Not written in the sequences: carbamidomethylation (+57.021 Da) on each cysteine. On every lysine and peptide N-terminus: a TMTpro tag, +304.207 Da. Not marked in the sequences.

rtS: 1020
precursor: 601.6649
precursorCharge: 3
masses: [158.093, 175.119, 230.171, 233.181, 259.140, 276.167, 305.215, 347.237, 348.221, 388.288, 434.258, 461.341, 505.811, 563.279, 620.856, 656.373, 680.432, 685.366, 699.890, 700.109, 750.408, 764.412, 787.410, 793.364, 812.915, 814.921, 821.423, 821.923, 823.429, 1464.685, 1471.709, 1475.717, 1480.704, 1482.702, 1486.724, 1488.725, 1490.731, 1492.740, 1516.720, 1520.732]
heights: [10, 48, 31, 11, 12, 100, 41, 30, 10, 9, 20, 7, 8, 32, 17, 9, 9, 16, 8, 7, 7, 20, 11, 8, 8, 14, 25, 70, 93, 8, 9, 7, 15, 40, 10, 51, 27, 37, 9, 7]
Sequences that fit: {"ESGKTEASETR": "almost certain, 99%"}
Chemical formula: C62[13C]14H129N17[15N]4O28; Error: +3.4 ppm; Explained intensity: 38%; Backbone bonds with an ion: 7 of 10; Source protein: Lysine-rich nucleolar protein 1 (KNOP1, Q1ED39); Location: 342-352; Organism: Homo sapiens; Neutral mass: 1801.973 Da; Order taken from the database: S2-K4, T5-E6
Matched peaks:
m/z 276.17: y2
m/z 175.12: y1
m/z 305.22: intact tag
m/z 563.28: y5
m/z 764.41: b9++
m/z 434.26: b1
m/z 620.86: b6++
m/z 685.37: y10++
m/z 259.14: y2-NH3
m/z 158.09: y1-NH3
m/z 656.37: b7++
m/z 793.36: y7
m/z 505.81: b4++
m/z 699.89: b8++

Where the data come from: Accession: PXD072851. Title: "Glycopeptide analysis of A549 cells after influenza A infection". Conditions of this sample: organism: Homo sapiens; influenza A virus; strain: A549; material: cells; fraction: F13. Proteolysis was carried out with trypsin. Fragmentation by HCD.